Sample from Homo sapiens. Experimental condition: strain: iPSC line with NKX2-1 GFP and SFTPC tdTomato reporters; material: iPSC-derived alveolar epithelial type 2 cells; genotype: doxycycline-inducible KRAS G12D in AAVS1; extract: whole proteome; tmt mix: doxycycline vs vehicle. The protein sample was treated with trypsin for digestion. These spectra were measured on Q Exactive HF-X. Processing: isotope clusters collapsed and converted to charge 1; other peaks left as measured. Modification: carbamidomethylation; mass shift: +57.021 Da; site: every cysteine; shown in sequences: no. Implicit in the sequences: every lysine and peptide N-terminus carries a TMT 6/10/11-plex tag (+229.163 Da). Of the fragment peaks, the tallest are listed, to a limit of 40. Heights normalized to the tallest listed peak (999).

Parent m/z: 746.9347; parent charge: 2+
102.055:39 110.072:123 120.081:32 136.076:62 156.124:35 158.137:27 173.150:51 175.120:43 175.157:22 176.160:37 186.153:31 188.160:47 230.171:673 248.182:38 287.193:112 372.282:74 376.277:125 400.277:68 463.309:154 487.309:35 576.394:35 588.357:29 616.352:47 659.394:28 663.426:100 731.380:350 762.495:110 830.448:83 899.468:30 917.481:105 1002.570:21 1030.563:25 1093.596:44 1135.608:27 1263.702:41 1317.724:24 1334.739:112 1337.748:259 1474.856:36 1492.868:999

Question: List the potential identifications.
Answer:
- GLSEDVSISK: secure

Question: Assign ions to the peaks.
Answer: {"102.06": "E immonium", "230.17": "cleaved tag", "287.19": "b1", "372.28": "a2", "376.28": "y1", "400.28": "b2", "463.31": "y2", "487.31": "b3", "576.39": "y3", "588.36": "a4", "616.35": "b4", "663.43": "y4", "731.38": "b5", "762.50": "y5", "830.45": "b6", "899.47": "b7-18", "917.48": "b7", "1002.57": "a8", "1030.56": "b8", "1093.60": "y8", "1492.87": "prec"}

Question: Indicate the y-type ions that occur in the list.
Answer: y1, y2, y3, y4, y5 and y8.

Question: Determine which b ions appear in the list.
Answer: b1, b2, b3, b4, b5, b6, b7 and b8.